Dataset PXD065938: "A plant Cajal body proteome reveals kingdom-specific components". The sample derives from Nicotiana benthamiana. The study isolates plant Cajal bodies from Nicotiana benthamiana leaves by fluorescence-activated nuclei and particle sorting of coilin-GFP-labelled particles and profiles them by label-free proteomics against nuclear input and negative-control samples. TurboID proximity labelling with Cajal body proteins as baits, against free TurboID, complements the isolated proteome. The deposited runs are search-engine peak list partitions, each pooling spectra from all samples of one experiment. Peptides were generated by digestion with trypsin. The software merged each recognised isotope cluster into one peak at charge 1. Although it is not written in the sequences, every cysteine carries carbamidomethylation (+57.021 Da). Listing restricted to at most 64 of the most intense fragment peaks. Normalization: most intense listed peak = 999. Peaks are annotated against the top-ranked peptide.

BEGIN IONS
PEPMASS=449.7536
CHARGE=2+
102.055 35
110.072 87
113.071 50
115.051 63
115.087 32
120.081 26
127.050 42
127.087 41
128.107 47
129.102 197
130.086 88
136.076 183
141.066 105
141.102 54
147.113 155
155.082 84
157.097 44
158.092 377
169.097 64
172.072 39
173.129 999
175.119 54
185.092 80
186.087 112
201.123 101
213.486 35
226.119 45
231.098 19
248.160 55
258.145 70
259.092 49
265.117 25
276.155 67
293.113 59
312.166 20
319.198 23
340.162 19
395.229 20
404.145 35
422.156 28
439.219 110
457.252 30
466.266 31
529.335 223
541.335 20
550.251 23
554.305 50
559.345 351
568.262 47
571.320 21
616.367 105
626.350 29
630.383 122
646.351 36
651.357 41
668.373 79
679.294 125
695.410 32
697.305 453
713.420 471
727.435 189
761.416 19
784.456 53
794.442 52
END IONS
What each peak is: 147.113: y1, 248.160: y2, 559.345: y5, 630.383: y6, 727.435: y7, 784.456: y8, 115.051: b2, 172.072: b3, 340.162: b5, 129.102: y1-H2O, 130.086: y1-NH3, 541.335: y5-H2O, 312.166: a5
First choice: GGGPAPTLTK (firm)
Bond coverage: 6 of 9; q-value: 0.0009; Precursor neutral mass: 897.493 Da